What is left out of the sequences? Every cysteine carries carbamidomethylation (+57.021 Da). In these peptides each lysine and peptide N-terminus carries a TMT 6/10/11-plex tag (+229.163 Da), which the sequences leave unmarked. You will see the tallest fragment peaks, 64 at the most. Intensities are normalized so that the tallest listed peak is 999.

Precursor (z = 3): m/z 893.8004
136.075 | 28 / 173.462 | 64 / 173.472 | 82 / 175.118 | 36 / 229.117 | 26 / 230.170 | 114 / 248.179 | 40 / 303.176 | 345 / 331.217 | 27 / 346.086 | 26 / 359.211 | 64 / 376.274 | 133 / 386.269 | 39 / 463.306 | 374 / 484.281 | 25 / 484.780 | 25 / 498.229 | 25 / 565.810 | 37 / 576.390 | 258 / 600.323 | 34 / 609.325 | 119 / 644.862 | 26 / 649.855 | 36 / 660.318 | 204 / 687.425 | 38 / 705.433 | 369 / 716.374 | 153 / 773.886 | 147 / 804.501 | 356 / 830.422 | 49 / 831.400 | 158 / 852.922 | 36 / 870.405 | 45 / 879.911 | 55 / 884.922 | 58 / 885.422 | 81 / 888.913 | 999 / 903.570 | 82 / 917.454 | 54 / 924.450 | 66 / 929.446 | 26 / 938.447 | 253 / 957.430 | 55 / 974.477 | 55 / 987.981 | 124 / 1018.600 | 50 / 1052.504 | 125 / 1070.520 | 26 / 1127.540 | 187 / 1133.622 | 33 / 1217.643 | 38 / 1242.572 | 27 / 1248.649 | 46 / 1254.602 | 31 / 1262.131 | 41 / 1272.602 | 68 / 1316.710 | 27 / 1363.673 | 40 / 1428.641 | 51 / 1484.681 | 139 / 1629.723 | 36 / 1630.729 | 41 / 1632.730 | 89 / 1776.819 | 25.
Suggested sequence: RPQPTASYSVDDDDVVEISK, 0.99
Formula: C110[13C]8H189N27[15N]2O41; Cleavages seen: 14 of 19; Protein match: Uncharacterized protein (CTHT_0070280, G0SHJ9); Location: 673-692; Protein's organism: Chaetomium thermophilum
Peak labels: 136.075: imm Y, 229.117: internal VE, 230.170: whole tag, 346.086: internal DDD, 376.274: y1, 386.269: b1, 463.306: y2, 484.281: b7^2+, 484.780: b7^2+ isotope, 565.810: b8^2+, 576.390: y3, 600.323: b9-H2O^2+, 609.325: b9^2+, 649.855: b10-H2O^2+, 687.425: y4-H2O, 705.433: y4, 716.374: b11^2+, 773.886: b12^2+, 804.501: y5, 831.400: b13^2+, 879.911: b14-H2O^2+, 888.913: b14^2+, 903.570: y6, 929.446: b15-H2O^2+, 938.447: b15^2+, 987.981: b16^2+, 1018.600: y7, 1052.504: b17^2+, 1133.622: y8, 1217.643: b9, 1248.649: y9, 1316.710: b10, 1363.673: y10, 1776.819: b14

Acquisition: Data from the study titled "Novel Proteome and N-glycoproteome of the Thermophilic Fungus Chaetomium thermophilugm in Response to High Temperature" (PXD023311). Sample origin: Thermochaetoides thermophila. The sample: strain: CGMCC 3.17990; material: mycelium; medium: CCM medium; time: 3 days growth; temperature: 30, 50 and 55 °C mixed in one TMT set; fraction: 5. Proteins were digested with trypsin. Instrument: Q Exactive Plus, HCD.